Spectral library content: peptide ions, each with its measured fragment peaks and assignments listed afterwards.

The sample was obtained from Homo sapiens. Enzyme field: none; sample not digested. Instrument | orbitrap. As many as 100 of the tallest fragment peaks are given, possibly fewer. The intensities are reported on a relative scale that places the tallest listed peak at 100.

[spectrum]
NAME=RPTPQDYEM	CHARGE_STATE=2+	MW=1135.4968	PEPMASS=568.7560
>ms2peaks
(120.081 8.3)
(129.103 30.2)
(132.102 3.1)
(133.032 7.5)
(136.076 49.8) Imm-Y
(150.059 20.2) y1
(152.071 3.9)
(171.113 1.9) int PT-CO
(175.120 2.6)
(181.098 2.0) int PT-H2O
(185.093 4.4)
(195.114 2.0)
(199.108 2.4) int PT
(209.093 1.8)
(213.088 7.5)
(215.086 1.9)
(223.108 6.5)
(226.119 4.0) int PQ
(226.156 2.3)
(235.145 2.0)
(237.136 2.5) b2-NH3
(240.135 1.1)
(243.080 1.8)
(244.214 6.2)
(251.104 9.6)
(254.162 13.1) b2
(257.198 1.0)
(261.091 12.4) y2-H2O
(261.156 1.9)
(263.140 1.1)
(265.119 2.6) int YE-CO
(271.117 1.0)
(279.101 1.7) y2
(279.157 1.9)
(293.114 2.8) int YE
(303.147 2.8)
(311.184 1.2)
(313.210 2.1)
(320.172 1.3)
(321.131 1.3)
(324.120 2.1)
(327.216 1.4) a3
(333.157 6.6)
(337.199 2.0) b3-H2O
(338.183 1.1) b3-NH3
(341.146 5.9) int PQD
(355.210 10.3) b3
(371.241 1.8)
(403.209 1.4)
(404.196 1.5)
(423.199 2.2)
(442.194 2.7) int TPQD
(467.212 1.2)
(469.290 2.7)
(476.217 1.1)
(477.223 1.8)
(539.249 1.1) int PTPQD
(550.283 1.7)
(551.221 1.8)
(552.327 5.6) a5
(566.270 3.5)
(580.322 9.7) b5
(586.300 2.0)
(597.349 1.2)
(606.341 1.8)
(623.365 8.7)
(631.317 1.0)
(636.303 1.5)
(650.299 1.0)
(651.323 1.6)
(677.340 2.2) b6-H2O
(678.323 11.3) b6-NH3
(681.294 3.5)
(695.349 100.0) b6
(723.360 5.5)
(762.357 1.3)
(787.360 2.6)
(794.381 5.4)
(813.394 1.5)
(830.416 5.5) a7
(841.385 1.2) b7-NH3
(858.413 16.1) b7
(897.423 1.5)
(915.433 1.4)
(918.455 1.9)
(925.423 4.4)
(941.449 1.1)
(942.433 5.9)
(959.461 25.3) a8
(970.431 1.6) b8-NH3
(987.458 14.9) b8
Conf.: firm, 99%

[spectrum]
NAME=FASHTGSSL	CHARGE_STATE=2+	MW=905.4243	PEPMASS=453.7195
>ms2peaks
(120.081 100.0) Imm-F
(129.103 72.9)
(130.087 6.3)
(132.102 27.8) y1
(136.076 23.6)
(147.113 5.1)
(157.098 6.4)
(157.134 4.8)
(173.129 8.9)
(175.120 6.4)
(184.074 47.9)
(185.093 4.7)
(185.129 3.6)
(191.119 14.9) a2
(200.140 3.9)
(201.124 4.7) y2-H2O
(219.114 4.9) b2
(219.135 10.7) y2
(225.099 15.6)
(226.156 10.9)
(235.120 2.4)
(239.115 5.5)
(245.154 5.1)
(253.087 2.4)
(260.116 2.6)
(270.146 2.3)
(278.126 3.2) int ASH-H2O
(296.137 6.2) int ASH
(299.128 4.6)
(308.136 2.4) int SHT-H2O
(309.229 4.5)
(324.132 1.9)
(326.148 5.7) int SHT
(347.147 1.8)
(351.177 1.5)
(357.252 2.0)
(365.158 4.1)
(379.174 1.9) b8-H2O++
(383.171 3.6) int SHTG
(391.175 1.6)
(393.200 4.9)
(397.187 4.4) int ASHT
(397.234 1.6)
(415.210 4.8) a4
(434.180 3.9)
(435.223 5.3)
(435.326 3.9)
(436.204 3.7)
(443.205 7.0) b4
(451.231 3.5)
(464.236 2.2) y5
(470.201 2.3)
(494.202 1.8)
(505.217 4.1)
(516.259 1.8) a5
(521.214 2.9)
(523.228 3.6)
(526.243 1.5) b5-H2O
(539.223 3.2)
(541.238 2.0)
(544.253 5.6) b5
(582.314 3.0)
(583.263 5.1) b6-H2O
(592.251 1.7)
(601.291 3.8) y6
(610.262 2.1)
(622.456 1.7)
(628.273 1.4)
(629.377 1.9)
(640.465 3.5)
(642.305 2.2)
(647.315 1.9)
(652.292 2.9)
(657.372 1.8)
(660.314 2.0) a7
(670.297 11.0) b7-H2O
(678.457 5.0)
(679.368 10.5)
(688.316 7.0) b7
(700.342 1.9)
(718.353 2.2)
(721.301 1.9)
(721.374 10.7)
(723.352 2.1)
(728.441 1.8)
(729.336 2.5)
(739.317 8.1)
(741.360 2.6) y8-H2O
(747.347 1.6) a8
(749.528 2.6)
(756.438 1.5)
(757.326 5.1) b8-H2O
(759.370 5.6) y8
(763.360 1.7)
(768.560 2.4)
(775.343 2.4) b8
(777.526 10.0)
(792.407 17.3)
(871.323 2.6)
(888.598 4.3)
Conf.: firm, 99%

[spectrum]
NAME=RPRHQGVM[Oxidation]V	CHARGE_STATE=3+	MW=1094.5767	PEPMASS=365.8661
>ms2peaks
(83.680 3.5)
(83.688 3.3)
(83.697 8.7)
(83.712 1.5)
(84.045 1.8) Imm-Q-NH3
(84.081 2.6)
(86.097 4.1)
(118.087 8.3) y1
(129.103 4.0)
(130.744 2.0)
(130.760 4.6)
(130.767 6.2)
(130.773 3.0)
(130.782 4.7)
(130.794 1.8)
(130.805 2.3)
(137.389 1.7)
(143.118 1.7)
(156.078 1.4)
(157.109 1.5)
(159.341 1.3)
(160.506 1.1)
(164.110 1.3)
(164.897 1.1)
(201.124 2.3) y2-CH4SO
(205.635 1.2) b3++
(210.664 1.2)
(210.698 2.3)
(217.678 1.1)
(244.805 3.4)
(258.156 1.5)
(262.822 1.5)
(266.843 1.4)
(269.161 1.4)
(274.164 1.9) b4++
(277.828 3.0)
(290.844 1.5)
(303.637 1.4)
(305.508 1.8)
(312.521 1.4)
(327.528 1.3)
(327.864 4.0)
(329.529 4.7)
(338.194 2.2) b5++
(338.858 3.8)
(341.877 3.2)
(345.199 1.4)
(352.707 2.4)
(359.883 2.1)
(393.730 1.4)
(407.727 3.4) b7-NH3++
(415.241 1.3)
(415.745 1.7)
(452.763 1.8)
(468.758 2.5)
(490.252 2.0)
(490.318 1.8)
(523.089 2.5)
(732.401 34.4) b6
(803.474 86.3) a7
(804.461 11.5)
(831.469 100.0) b7
(886.510 13.5)
(914.505 22.7) b8-CH4SO
(915.496 2.1)
(932.510 13.2)
(937.523 1.9)
(978.505 20.1) b8
(985.578 26.7)
(1031.584 57.1)
(1094.657 23.4)
Conf.: firm, 99%

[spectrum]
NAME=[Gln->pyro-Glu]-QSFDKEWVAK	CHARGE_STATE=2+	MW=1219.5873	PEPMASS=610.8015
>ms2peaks
(86.097 9.0)
(89.060 1.9)
(102.055 1.2) Imm-E
(110.072 3.8)
(115.087 1.1)
(120.081 15.0) Imm-F
(129.102 22.1) y1-H2O
(130.065 1.6)
(130.086 7.2) y1-NH3
(130.760 1.2)
(130.774 1.5)
(130.786 4.8)
(130.800 2.3)
(132.102 2.0)
(133.086 2.0)
(136.076 10.8)
(143.118 4.3)
(147.113 13.1) y1
(159.091 1.5) Imm-W
(166.086 1.8)
(171.113 2.4)
(173.081 1.4)
(173.129 7.3)
(182.081 1.5)
(183.149 1.0)
(184.073 1.0)
(191.118 1.2)
(199.217 1.4)
(200.139 2.5) y2-H2O
(201.123 5.0) y2-NH3
(218.150 15.6) y2
(219.113 1.2)
(226.119 1.9)
(226.155 1.0)
(244.166 2.8)
(277.118 2.0)
(317.218 3.3) y3
(345.213 1.4)
(348.191 1.5)
(355.070 2.6)
(358.701 1.1)
(368.193 1.6)
(402.708 1.1)
(465.730 4.0)
(481.278 1.3)
(487.250 1.6)
(503.297 5.0) y4
(505.264 1.1)
(511.768 1.3) y8++
(512.269 2.0)
(513.315 5.1)
(532.237 1.3)
(540.906 1.2)
(584.388 43.9)
(601.797 2.9) parent-H2O++
(629.237 1.2)
(632.340 5.8) y5
(685.425 1.6)
(699.371 2.5)
(700.295 4.2) b6-H2O
(711.133 4.0)
(717.379 4.4)
(718.305 6.5) b6
(760.434 7.9) y6
(790.428 1.4)
(804.411 5.7)
(825.477 1.8)
(875.458 7.9) y7
(876.383 1.1) a7
(889.480 3.8)
(904.383 7.1) b7
(917.477 1.3)
(954.450 1.0)
(975.454 2.6) a8
(988.544 2.5)
(1003.452 4.9) b8
(1020.459 5.8)
(1022.513 5.8)
(1052.544 6.3)
(1055.571 3.7)
(1073.585 20.2)
(1074.486 1.9) b9
(1117.511 6.2)
(1134.470 2.2)
(1134.542 2.9)
(1220.588 31.1) parent
(1220.652 100.0)
Conf.: firm, 99%